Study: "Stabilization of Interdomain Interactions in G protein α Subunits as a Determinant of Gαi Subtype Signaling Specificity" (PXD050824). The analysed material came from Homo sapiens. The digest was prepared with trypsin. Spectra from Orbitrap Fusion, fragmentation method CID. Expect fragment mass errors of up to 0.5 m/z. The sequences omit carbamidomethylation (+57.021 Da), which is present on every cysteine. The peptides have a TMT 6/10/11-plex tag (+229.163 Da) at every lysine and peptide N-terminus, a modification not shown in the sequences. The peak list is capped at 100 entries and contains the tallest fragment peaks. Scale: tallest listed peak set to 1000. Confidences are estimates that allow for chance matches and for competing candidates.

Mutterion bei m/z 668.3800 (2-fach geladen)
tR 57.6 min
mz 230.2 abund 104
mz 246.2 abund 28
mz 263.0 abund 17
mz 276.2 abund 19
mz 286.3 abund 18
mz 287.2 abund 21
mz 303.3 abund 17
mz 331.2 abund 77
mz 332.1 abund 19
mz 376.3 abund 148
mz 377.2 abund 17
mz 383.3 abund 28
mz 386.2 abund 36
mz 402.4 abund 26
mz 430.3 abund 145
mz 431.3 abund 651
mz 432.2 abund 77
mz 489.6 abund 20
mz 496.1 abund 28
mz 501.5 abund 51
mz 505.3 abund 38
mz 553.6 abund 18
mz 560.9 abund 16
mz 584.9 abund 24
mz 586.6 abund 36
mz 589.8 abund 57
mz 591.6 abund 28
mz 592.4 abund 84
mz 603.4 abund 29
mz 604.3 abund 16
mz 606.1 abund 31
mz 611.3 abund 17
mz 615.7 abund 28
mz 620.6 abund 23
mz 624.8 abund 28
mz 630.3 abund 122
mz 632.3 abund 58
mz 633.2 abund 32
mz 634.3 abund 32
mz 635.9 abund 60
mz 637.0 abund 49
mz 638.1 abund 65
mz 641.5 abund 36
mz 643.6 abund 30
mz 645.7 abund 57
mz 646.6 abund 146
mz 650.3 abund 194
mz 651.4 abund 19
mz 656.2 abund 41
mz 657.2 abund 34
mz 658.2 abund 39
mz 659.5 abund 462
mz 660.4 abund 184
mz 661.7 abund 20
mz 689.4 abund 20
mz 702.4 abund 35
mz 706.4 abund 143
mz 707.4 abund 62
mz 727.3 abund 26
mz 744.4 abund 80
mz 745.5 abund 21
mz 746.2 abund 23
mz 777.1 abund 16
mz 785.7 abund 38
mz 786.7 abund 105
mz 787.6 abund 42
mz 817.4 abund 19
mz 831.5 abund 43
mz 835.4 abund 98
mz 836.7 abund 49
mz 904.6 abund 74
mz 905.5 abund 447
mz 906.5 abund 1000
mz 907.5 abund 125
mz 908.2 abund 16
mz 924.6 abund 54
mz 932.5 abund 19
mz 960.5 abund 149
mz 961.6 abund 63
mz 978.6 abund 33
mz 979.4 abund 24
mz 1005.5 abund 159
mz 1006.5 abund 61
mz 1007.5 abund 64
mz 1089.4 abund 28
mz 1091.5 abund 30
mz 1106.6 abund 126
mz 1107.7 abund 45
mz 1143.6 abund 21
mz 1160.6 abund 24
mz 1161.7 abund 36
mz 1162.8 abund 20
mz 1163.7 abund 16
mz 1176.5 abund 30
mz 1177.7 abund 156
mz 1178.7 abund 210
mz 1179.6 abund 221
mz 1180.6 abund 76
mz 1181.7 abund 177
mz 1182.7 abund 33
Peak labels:
b1	331.2
y1	376.3
y1 13C	377.2
a2	402.4
b2	430.3
b3	501.5
y2	505.3
y3	592.4
b4	630.3
precursor-18(2+)	659.5
y4	706.4
y4 13C	707.4
b5-17	727.3
b5	744.4
b5 13C	745.5
y5-18	817.4
b6	831.5
y5	835.4
y6	906.5
y6 13C	907.5
b7	960.5
b7 13C	961.6
y7	1005.5
y7 13C	1006.5
Peptide matches:
1. TVAENSEK, probability 0.99
Molecular formula: C51[13C]8H100N12[15N]2O20 | Mass error: +0.5 ppm | Cleavages seen: 7 of 7 | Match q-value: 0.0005 | Organism: Homo sapiens